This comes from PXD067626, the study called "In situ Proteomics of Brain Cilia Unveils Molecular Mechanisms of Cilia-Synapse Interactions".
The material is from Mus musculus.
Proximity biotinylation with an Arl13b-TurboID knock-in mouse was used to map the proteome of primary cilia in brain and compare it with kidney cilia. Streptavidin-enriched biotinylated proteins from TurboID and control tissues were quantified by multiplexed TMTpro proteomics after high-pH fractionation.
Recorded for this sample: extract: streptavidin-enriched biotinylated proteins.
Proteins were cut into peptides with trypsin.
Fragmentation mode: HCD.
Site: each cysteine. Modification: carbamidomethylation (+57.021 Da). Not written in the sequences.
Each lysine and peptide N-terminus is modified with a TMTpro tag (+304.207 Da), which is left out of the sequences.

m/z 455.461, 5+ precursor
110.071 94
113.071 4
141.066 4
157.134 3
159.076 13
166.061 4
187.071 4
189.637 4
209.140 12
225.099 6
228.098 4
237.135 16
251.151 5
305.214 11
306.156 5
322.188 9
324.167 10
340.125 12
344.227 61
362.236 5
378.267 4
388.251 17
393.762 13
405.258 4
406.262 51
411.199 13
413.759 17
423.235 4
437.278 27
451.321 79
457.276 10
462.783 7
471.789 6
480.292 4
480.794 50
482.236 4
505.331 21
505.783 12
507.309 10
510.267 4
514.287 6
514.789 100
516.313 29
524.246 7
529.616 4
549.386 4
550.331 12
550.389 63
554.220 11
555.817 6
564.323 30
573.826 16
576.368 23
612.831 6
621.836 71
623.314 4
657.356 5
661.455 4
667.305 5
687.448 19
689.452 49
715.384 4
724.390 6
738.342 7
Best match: TVAIHSDVDASSVHVK [0.99]
Mods: only the fixed ones | Chemical formula: C87[13C]14H167N23[15N]4O31 | Matched intensity: 89% | Precursor neutral mass: 2272.269 Da
Annotated peaks: 110.071 -> immonium H, 141.066 -> int AS-H2O, 159.076 -> int AS, 187.071 -> int DA, 209.140 -> int VH-CO, 225.099 -> int HS, 237.135 -> int VH, 251.151 -> int IH, 305.214 -> whole tag, 306.156 -> int SVH-H2O, 322.188 -> int AIH, 324.167 -> int SVH, 340.125 -> int HSD, 344.227 -> y3++, 378.267 -> a1+, 393.762 -> y4++, 406.262 -> b1+, 411.199 -> int SSVH, 413.759 -> b5++, 423.235 -> int SVHV, 437.278 -> y5++, 451.321 -> y1+, 457.276 -> b6++, 471.789 -> y6-H2O++, 480.794 -> y6++, 505.331 -> b2+, 505.783 -> b7-H2O++, 507.309 -> y7-H2O++, 514.789 -> b7++, 516.313 -> y7++, 550.389 -> y2+, 564.323 -> b8++, 573.826 -> y8++, 576.368 -> b3+, 612.831 -> b9-H2O++, 621.836 -> b9++, 657.356 -> b10++, 661.455 -> a4+, 687.448 -> y3+, 689.452 -> b4+, 715.384 -> y11-H2O++, 724.390 -> y11++